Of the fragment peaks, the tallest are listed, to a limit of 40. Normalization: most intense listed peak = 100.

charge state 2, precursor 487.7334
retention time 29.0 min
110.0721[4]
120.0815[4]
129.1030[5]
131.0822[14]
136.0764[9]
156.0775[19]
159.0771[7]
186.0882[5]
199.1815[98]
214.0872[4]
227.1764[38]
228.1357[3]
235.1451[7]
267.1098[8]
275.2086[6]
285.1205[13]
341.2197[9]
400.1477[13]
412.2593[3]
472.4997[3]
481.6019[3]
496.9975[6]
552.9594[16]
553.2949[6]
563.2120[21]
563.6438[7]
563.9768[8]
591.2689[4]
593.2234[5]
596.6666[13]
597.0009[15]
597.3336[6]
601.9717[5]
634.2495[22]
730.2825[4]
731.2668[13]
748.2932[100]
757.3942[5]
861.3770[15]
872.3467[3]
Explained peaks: y1+ +H (156.0775), y2+ +E (285.1205), y3+ +D (400.1477), y4+ +Y (563.2120), y5+ +A (634.2495), y6+ +N (748.2932), y7+ +L (861.3770), b2+ +LL (227.1764), b3+ +N (341.2197), b4+ +A (412.2593), y2-H2O+ (267.1098), y6-H2O+ (730.2825), y6-NH3+ (731.2668), a2+ (199.1815), internal NA (186.0882), internal LN (228.1357), imm H (110.0721), imm Y (136.0764)
What it could be:
- LLNAYDEH (prob. 99%)
Modifications: none | Formula: C43H63N11O15 | Monoisotopic mass: 973.4505 Da | Precursor mass error: +1.8 ppm | Bond coverage: 7 of 7 | From protein: Pre-mRNA-processing factor 39 (PRPF39, Q86UA1) | Position in protein: 587-594 | Taxon: Homo sapiens | Order not fixed by the main ion series: none

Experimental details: Source organism: Homo sapiens. Which fragmentation method? HCD.